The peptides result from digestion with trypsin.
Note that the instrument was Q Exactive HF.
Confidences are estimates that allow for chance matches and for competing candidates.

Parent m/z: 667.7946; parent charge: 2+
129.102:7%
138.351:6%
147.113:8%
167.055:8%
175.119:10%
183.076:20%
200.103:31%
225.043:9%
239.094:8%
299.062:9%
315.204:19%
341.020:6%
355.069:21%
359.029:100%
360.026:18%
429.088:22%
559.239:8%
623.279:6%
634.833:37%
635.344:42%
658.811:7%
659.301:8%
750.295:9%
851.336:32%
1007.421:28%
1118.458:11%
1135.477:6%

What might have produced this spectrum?
AQQGVTDC[Carbamidomethyl]C[Carbamidomethyl]PAK - 99%

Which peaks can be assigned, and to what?
147.113: y1 +K; 315.204: y3 +PA; 750.295: y6 +DC[Carbamidomethyl]C[Carbamidomethyl]; 851.336: y7 +T; 1007.421: y9 +GV; 1135.477: y10 +Q; 200.103: b2 +AQ; 129.102: y1-H2O; 1118.458: y10-NH3; 559.239: y10-H2O++; 623.279: y11-H2O++; 183.076: b2-NH3

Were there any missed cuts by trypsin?
None present.